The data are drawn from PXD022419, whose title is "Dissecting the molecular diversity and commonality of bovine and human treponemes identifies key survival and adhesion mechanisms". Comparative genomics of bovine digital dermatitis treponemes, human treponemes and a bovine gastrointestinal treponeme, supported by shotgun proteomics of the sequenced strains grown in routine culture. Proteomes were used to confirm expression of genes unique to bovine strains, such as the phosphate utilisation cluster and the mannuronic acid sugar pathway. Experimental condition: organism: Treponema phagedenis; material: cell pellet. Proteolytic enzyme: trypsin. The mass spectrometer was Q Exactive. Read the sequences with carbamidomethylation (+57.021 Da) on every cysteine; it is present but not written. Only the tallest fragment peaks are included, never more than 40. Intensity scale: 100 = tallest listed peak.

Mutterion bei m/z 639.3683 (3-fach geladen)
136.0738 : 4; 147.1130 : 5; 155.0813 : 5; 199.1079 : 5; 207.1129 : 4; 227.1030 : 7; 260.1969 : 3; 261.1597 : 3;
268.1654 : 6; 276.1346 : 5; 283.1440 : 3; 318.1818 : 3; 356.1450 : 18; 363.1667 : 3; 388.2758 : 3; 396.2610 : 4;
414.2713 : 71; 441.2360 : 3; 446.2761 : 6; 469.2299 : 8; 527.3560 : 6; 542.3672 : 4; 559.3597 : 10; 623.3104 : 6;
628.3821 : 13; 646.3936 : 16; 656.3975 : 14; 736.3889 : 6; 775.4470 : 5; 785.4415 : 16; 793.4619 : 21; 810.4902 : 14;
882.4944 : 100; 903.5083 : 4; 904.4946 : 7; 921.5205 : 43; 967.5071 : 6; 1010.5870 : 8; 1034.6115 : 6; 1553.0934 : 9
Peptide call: KGIFLSFQIPEEIPGLK (confidence 99%)
Formula: C92H146N20O24; Theoretical neutral mass: 1915.0819 Da; Precursor mass error: +0.6 ppm; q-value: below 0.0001; Neutral mass: 1915.083 Da; Order not fixed by the main ion series: K1-F4, P14-G15
Ion assignments: 147.1130 is y1 | 260.1969 is y2 | 414.2713 is y4 | 527.3560 is y5 | 656.3975 is y6 | 785.4415 is y7 | 882.4944 is y8 | 446.2761 is b4 | 559.3597 is b5 | 646.3936 is b6 | 793.4619 is b7 | 921.5205 is b8 | 1034.6115 is b9 | 396.2610 is y4-H2O | 628.3821 is b6-H2O | 775.4470 is b7-H2O | 903.5083 is b8-H2O | 904.4946 is b8-NH3 | 155.0813 is internal PG | 199.1079 is internal PE-CO | 227.1030 is internal PE | 261.1597 is internal IF | 268.1654 is internal IPG | 276.1346 is internal FQ | 318.1818 is internal GIF | 356.1450 is internal PEE | 363.1667 is internal SFQ | 469.2299 is internal IPEE